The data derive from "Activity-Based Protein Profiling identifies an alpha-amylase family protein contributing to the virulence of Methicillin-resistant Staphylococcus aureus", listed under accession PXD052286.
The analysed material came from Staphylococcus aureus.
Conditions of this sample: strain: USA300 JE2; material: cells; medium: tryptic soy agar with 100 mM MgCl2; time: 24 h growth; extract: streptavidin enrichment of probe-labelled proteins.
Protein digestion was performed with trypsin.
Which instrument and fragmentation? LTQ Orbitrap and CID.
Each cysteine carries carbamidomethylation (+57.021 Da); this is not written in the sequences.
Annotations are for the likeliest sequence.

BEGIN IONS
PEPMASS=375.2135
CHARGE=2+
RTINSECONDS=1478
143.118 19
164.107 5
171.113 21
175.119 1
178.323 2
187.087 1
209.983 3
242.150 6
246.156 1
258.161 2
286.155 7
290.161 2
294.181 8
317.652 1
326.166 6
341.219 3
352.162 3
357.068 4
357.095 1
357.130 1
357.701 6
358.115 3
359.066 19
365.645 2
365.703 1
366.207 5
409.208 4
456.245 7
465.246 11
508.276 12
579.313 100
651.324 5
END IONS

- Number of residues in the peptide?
  A total of 7 residues.

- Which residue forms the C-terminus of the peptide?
  Lysine (K).

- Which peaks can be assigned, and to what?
  143.118  a2
171.113  b2
242.150  b3
290.161  y5^2+
294.181  y2
341.219  b4
366.207  prec-H2O^2+
409.208  y3
456.245  b5
508.276  y4
579.313  y5

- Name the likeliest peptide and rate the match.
  GIAVDFK
How sure: confident, 98%

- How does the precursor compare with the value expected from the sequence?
  We calculate m/z 375.2132, so the error is +0.7 ppm.

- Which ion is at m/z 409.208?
  m/z: 409.208 | Ion: y3 | Description: the last 3 residues (DFK), charge 1+

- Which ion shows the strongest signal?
  The m/z 579.313 peak is y5, meaning the last 5 residues (AVDFK), charge 1+.

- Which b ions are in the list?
  b2, b3, b4 and b5.